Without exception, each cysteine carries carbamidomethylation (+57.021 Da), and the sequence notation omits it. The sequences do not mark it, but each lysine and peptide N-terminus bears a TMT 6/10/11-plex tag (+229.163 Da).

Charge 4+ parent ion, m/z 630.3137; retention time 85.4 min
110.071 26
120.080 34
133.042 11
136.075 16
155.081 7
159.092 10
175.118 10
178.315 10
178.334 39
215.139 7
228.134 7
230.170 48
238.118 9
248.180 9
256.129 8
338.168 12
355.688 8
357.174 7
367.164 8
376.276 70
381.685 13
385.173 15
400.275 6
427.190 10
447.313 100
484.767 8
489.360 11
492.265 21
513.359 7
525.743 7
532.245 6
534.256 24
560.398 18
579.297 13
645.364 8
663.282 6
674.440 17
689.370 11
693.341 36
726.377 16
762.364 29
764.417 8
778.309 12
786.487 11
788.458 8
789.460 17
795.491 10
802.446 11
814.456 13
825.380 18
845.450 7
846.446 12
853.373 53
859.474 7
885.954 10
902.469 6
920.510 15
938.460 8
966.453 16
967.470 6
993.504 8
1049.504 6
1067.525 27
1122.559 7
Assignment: FDSNCITPGTEFMDNLAK (0.99)
Mods: only the fixed ones; Formula: C104[13C]8H174N24[15N]2O35S2; Monoisotopic mass: 2517.2285 Da; Matched intensity: 55%; Cleavages seen: 12 of 17; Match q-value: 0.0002; Protein: 5'-3' exoribonuclease 2 (XRN2, Q9H0D6); Neutral mass: 2517.226 Da; Residues whose order the peaks leave open: F1-D2, P8-F12
Ions assigned: 120.080 -> imm. F | 133.042 -> imm. C(cam) | 155.081 -> internal PG | 215.139 -> internal IT | 228.134 -> internal NL | 230.170 -> tag ion | 238.118 -> internal TPG-H2O | 256.129 -> internal TPG | 376.276 -> y1 | 385.173 -> internal PGTE | 447.313 -> y2 | 492.265 -> b2 | 560.398 -> y3 | 579.297 -> b3 | 663.282 -> internal PGTEFM | 674.440 -> y4 | 693.341 -> b4 | 726.377 -> y11²⁺ | 789.460 -> y5 | 825.380 -> a5 | 853.373 -> b5 | 920.510 -> y6 | 938.460 -> a6 | 966.453 -> b6

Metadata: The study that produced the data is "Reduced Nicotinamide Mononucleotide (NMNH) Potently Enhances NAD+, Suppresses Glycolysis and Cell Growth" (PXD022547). Sample organism: Homo sapiens. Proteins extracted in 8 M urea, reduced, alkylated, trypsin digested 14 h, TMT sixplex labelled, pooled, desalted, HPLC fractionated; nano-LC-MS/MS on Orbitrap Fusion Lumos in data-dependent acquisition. Conditions of this sample: material: cultured cells. Digestion of the proteins employed trypsin. Run on Orbitrap Fusion Lumos, fragmented with HCD.